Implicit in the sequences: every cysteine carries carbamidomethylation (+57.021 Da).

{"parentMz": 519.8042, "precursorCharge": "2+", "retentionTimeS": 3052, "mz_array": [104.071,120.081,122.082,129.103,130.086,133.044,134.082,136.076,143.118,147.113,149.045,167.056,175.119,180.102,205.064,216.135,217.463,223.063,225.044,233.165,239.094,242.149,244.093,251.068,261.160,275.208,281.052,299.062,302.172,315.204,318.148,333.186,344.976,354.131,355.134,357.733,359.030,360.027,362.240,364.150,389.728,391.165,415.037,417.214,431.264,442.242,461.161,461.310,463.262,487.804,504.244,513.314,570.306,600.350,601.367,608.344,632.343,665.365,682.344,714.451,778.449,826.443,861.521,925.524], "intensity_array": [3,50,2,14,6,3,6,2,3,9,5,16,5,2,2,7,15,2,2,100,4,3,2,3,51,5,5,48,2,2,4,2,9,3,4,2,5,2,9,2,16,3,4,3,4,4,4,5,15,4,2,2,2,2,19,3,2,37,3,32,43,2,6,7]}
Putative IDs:
1. LFIGM[Oxidation]VSKK (confidence 99%)
PTMs: oxidation on M5
Precursor error: -0.5 ppm
Share of listed intensity explained: 71%
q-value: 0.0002
Taxon: Homo sapiens
Precursor neutral mass: 1037.594 Da
Residues whose order the peaks leave open: none
Annotated peaks:
mz,ion
147.113,y1
275.208,y2
362.240,y3
461.310,y4
608.344,y5
665.365,y6
333.186,y6^2
778.449,y7
389.728,y7^2
925.524,y8
463.262,y8^2
261.160,b2
431.264,b4
129.103,y1-H2O
130.086,y1-NH3
601.367,y6-CH4SO
714.451,y7-CH4SO
861.521,y8-CH4SO
233.165,a2
487.804,precursor-CH4SO^2
205.064,int. GM[Oxidation]
216.135,int. SK
315.204,int. VSK
318.148,int. IGM[Oxidation]
391.165,int. GM[Oxidation]VS
417.214,int. IGM[Oxidation]V
120.081,imm. F

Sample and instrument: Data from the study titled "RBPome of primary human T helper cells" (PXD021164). Sample from Homo sapiens. Conditions of this sample: material: induced regulatory CD4+ T cells; treatment: UV crosslinking; extract: oligo-dT RNA interactome capture eluate, RNase treated. The enzyme used for digestion was trypsin. Recorded with HCD fragmentation (instrument: Q Exactive HF).